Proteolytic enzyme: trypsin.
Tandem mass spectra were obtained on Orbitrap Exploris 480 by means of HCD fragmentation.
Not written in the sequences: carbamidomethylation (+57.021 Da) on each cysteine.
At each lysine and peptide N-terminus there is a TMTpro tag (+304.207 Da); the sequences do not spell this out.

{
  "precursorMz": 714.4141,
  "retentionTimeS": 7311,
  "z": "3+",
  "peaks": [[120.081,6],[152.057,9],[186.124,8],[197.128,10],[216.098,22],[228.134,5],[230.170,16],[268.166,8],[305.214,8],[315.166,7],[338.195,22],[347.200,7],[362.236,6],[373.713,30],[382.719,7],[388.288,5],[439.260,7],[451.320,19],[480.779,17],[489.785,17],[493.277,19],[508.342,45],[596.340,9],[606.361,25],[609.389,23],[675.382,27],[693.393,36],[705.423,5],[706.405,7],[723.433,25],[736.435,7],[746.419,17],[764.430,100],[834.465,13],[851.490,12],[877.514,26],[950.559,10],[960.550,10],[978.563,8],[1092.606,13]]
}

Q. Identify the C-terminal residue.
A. Lysine, i.e. K.

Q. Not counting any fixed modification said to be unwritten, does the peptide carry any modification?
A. The answer is no.

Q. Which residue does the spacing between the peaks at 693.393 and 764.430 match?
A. A gap of 71.037 fits alanine (A), residue mass 71.037.

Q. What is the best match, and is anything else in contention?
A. GMLSAITNVVQNTGK (99%)

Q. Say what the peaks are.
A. 451.320 = y1, 508.342 = y2, 609.389 = y3, 723.433 = y4, 851.490 = y5, 950.559 = y6, 362.236 = b1, 493.277 = b2, 606.361 = b3, 693.393 = b4, 764.430 = b5, 877.514 = b6, 978.563 = b7, 1092.606 = b8, 705.423 = y4-H2O, 706.405 = y4-NH3, 834.465 = y5-NH3, 675.382 = b4-H2O, 746.419 = b5-H2O, 960.550 = b7-H2O, 736.435 = a5, 216.098 = internal TN, 228.134 = internal VQ, 315.166 = internal TNV, 305.214 = tag ion

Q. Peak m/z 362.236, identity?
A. Assignment for m/z 362.236: b1, i.e. the first residue (G), charge 1+.